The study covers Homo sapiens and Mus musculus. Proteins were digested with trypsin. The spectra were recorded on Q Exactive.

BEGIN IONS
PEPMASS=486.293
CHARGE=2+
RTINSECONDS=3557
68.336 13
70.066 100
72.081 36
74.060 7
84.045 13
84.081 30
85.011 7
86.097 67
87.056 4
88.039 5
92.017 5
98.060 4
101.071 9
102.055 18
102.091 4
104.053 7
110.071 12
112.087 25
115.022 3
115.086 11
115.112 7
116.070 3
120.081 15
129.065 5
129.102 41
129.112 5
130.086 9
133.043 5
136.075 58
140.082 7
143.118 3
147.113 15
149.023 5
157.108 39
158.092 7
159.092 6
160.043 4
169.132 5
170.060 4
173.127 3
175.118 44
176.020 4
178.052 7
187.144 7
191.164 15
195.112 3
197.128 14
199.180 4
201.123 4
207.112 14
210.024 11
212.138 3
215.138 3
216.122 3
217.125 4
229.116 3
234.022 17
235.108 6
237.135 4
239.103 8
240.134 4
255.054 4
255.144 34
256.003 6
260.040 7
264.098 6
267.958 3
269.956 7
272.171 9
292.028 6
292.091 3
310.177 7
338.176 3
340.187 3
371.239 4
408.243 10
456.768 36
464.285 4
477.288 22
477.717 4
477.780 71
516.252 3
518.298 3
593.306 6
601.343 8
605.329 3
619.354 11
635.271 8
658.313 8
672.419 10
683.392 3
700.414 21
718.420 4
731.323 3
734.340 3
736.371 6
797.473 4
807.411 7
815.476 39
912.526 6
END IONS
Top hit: RPVTFVPR, 99%
Theoretical neutral mass: 970.5712 Da; Explained intensity: 43%; Bonds covered: 6 of 7; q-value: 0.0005
Ion assignments: 175.118: y1; 272.171: y2; 371.239: y3; 619.354: y5; 718.420: y6; 815.476: y7; 408.243: y7(2+); 601.343: b5; 700.414: b6; 157.108: y1-H2O; 158.092: y1-NH3; 255.144: y2-NH3; 237.135: b2-NH3; 683.392: b6-NH3; 129.112: a1; 672.419: a6; 477.288: parent-H2O(2+); 477.780: parent-NH3(2+); 70.066: immonium P; 72.081: immonium V; 74.060: immonium T; 112.087: immonium R-NH3; 120.081: immonium F